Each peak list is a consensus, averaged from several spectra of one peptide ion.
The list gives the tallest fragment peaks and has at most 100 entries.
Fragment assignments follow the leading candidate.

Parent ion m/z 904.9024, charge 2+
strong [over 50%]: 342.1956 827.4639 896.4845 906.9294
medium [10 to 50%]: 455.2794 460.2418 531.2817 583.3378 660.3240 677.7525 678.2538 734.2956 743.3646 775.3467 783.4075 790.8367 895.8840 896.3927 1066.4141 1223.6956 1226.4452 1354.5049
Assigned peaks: y(4)+ at 460.2418 | y(5)+ at 531.2817 | y(6)+ at 660.3240 | y(7)+ at 775.3467 | y(9)+ at 1066.4141 | y(10)+ at 1226.4452 | y(11)+ at 1354.5049 | y(11)++ at 677.7525 | y(12)++ at 734.2956 | y(13)++ at 790.8367 | b(3)+ at 342.1956 | b(4)+ at 455.2794 | b(5)+ at 583.3378 | b(6)+ at 743.3646 | parent-H2O++ at 895.8840 | y(11)++ M+1 at 678.2538 | parent-H2O++ M+1 at 896.3927
ID: DLLLQC[Carbamidomethyl]C[Carbamidomethyl]MDEAADVR (confidence 99%)
Mods: carbamidomethylation on C6 and carbamidomethylation on C7; Elemental formula: C72H121N21O27S3; Order taken from the database: D1-L2, C7-M8, A12-R15

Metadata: The sample derives from Zea mays. Precursor fragmentation: CID.